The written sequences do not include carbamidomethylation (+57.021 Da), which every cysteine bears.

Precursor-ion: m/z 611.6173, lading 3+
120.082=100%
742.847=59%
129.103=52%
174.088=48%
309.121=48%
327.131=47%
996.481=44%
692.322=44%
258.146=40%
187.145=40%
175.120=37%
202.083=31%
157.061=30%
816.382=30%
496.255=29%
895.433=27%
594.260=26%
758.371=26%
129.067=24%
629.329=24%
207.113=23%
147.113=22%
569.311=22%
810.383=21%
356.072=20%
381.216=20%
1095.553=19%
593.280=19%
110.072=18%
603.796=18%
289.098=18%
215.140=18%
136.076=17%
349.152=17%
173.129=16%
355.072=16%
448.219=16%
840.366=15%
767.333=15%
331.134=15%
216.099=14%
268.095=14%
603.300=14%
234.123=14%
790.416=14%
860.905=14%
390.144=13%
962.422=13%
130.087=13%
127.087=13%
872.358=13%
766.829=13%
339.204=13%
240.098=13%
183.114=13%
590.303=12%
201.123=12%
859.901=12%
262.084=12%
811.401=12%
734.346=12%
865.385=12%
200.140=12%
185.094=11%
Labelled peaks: 110.072 [H immonium], 120.082 [F immonium], 129.103 [y1-H2O], 130.087 [y1-NH3], 147.113 [y1], 173.129 [internal VT-CO], 174.088 [a2], 183.114 [internal T[-18.0106]V], 201.123 [internal VT], 202.083 [b2], 258.146 [y2-H2O], 289.098 [internal CQ], 349.152 [b3], 390.144 [internal TCQ], 448.219 [y8^2], 603.300 [y11-H2O^2], 603.796 [y11-NH3^2], 629.329 [y6], 692.322 [y12^2], 742.847 [y13^2], 758.371 [y7], 816.382 [y14^2], 859.901 [y15^2], 895.433 [y8], 996.481 [y9], 1095.553 [y10]
Sequence: NSFTCQVTHEGNT[-18.0106]VEK (confidence 45%) / NSFTCQVTHEGNTVE[-18.0106]K (confidence 40%) / something else (confidence 15%)
Precursor neutral mass: 1831.830 Da

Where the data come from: This sample is of Homo sapiens origin. The protease here was trypsin. How were the spectra acquired? On Q Exactive, using HCD.